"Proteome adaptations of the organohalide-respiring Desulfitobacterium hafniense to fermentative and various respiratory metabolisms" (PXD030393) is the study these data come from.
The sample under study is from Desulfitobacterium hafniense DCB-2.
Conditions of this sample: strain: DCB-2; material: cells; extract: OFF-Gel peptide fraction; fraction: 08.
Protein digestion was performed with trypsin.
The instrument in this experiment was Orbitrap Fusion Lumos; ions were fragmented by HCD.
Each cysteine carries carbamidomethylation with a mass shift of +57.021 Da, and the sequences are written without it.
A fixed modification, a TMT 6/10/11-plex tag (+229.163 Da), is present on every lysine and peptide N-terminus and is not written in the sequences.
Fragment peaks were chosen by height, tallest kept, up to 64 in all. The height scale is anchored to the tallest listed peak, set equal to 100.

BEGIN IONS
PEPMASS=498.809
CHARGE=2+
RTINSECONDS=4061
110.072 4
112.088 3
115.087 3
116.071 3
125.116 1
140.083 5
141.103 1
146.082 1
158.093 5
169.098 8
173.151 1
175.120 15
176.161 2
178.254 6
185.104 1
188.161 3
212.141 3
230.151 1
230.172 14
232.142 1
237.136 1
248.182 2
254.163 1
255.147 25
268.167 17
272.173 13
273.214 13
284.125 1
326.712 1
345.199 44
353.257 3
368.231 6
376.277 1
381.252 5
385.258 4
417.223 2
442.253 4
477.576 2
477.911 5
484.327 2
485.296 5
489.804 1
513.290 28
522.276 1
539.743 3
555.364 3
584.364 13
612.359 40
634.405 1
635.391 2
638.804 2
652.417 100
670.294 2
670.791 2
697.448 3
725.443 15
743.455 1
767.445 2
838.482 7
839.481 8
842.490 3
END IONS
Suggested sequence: DPAVLPR, probability 0.99
Modified residues: only the fixed ones
Monoisotopic mass: 995.5967 Da
Matched intensity: 79%
Protein's organism: Desulfitobacterium hafniense
Order taken from the database: none
Peak annotations:
- 175.12: y1+
- 272.17: y2+
- 385.26: y3+
- 484.33: y4+
- 555.36: y5+
- 652.42: y6+
- 326.71: y6++
- 345.20: b1+
- 442.25: b2+
- 513.29: b3+
- 612.36: b4+
- 725.44: b5+
- 158.09: y1-NH3+
- 254.16: y2-H2O+
- 255.15: y2-NH3+
- 368.23: y3-NH3+
- 635.39: y6-NH3+
- 485.30: a3+
- 584.36: a4+
- 697.45: a5+
- 489.80: precursor-H2O++
- 141.10: internal PA-CO
- 169.10: internal PA
- 268.17: internal PAV
- 381.25: internal PAVL
- 112.09: immonium R-NH3
- 230.17: cleaved tag